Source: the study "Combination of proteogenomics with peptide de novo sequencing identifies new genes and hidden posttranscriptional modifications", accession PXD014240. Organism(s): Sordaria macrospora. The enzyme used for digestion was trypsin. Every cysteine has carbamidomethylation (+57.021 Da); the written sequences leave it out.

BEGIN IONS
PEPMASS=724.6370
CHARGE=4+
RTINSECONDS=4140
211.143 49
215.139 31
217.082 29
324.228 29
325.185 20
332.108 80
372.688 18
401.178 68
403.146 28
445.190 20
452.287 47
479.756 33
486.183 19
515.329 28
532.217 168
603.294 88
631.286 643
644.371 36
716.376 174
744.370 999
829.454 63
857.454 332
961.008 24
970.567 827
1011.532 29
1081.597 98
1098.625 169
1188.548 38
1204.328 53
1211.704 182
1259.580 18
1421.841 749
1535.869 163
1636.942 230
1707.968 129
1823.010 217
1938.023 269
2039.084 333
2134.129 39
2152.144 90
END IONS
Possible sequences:
- REDMVILTDDATNPLLQPTKENILR | very strong, 99%
Calculated monoisotopic mass: 2894.5172 Da; Precursor error: +0.6 ppm; Backbone bonds with an ion: 16 of 24; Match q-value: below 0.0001; From protein: Peptidase C14 caspase domain-containing protein (SMACR_00281, A0A8S9A945); Position in protein: 207-231; Order taken from the database: R1-D3, P14-L15, P18-K20, N22-R25
Ion assignments:
m/z 515.329: y4
m/z 644.371: y5
m/z 970.567: y8
m/z 1098.625: y9
m/z 1211.704: y10
m/z 1421.841: y12
m/z 1535.869: y13
m/z 1636.942: y14
m/z 1707.968: y15
m/z 1823.010: y16
m/z 1938.023: y17
m/z 2039.084: y18
m/z 2152.144: y19
m/z 401.178: b3
m/z 532.217: b4
m/z 631.286: b5
m/z 744.370: b6
m/z 372.688: b6(2+)
m/z 857.454: b7
m/z 479.756: b8(2+)
m/z 1188.548: b10
m/z 1259.580: b11
m/z 1081.597: y9-17
m/z 961.008: y17-17(2+)
m/z 1011.532: y18-17(2+)
m/z 2134.129: y19-18
m/z 603.294: a5
m/z 716.376: a6
m/z 829.454: a7
m/z 211.143: int PL
m/z 215.139: int LT
m/z 217.082: int TD
m/z 324.228: int PLL
m/z 325.185: int NPL
m/z 332.108: int TDD
m/z 403.146: int TDDA
m/z 445.190: int LTDD
m/z 452.287: int PLLQ